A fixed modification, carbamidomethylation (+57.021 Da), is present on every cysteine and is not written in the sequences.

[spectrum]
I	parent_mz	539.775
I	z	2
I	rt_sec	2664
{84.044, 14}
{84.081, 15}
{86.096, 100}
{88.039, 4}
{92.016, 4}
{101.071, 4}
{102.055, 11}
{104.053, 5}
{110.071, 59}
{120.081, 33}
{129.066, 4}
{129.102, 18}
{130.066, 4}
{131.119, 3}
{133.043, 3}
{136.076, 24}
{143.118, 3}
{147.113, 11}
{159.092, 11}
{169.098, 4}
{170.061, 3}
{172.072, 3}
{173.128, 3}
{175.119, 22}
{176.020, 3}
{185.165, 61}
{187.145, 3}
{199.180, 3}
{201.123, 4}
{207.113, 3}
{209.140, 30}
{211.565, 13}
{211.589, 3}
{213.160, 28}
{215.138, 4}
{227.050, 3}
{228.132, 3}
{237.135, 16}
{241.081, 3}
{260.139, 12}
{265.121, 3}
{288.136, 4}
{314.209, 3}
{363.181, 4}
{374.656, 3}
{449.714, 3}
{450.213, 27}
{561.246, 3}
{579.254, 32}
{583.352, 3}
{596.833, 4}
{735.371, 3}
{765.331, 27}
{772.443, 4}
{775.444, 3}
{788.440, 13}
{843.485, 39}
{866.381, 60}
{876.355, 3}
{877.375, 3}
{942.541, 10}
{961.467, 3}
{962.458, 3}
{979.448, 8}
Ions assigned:
175.119,y1+ +R
363.181,y3+ +GM
450.213,y4+ +S
579.254,y5+ +E
765.331,y6+ +W
866.381,y7+ +T
213.160,b2+ +VL
314.209,b3+ +T
561.246,y5-H2O+
374.656,y6-NH3++
961.467,y8-H2O+
185.165,a2+
187.145,internal LT-CO
215.138,internal LT
260.139,internal TW-CO
288.136,internal TW
84.044,Imm-E-H2O
86.096,Imm-L/I
102.055,Imm-E
104.053,Imm-M
159.092,Imm-W
Rank 1: VLTWESGMR, 0.90
Modified residues: none; Chemical formula: C47H75N13O14S; Monoisotopic mass: 1077.5277 Da; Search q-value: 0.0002; Protein match: Collagen alpha-1(XII) chain (COL12A1, Q99715); Position in protein: 2414-2422; Observed mass: 1077.535 Da

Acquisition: In terms of species, the sample is from Homo sapiens. The sample: material: aortic valve leaflet; extract: 4 M guanidine hydrochloride extract (core matrisome), deglycosylated. Enzyme: trypsin. Instrument: Q Exactive HF; fragmentation: HCD.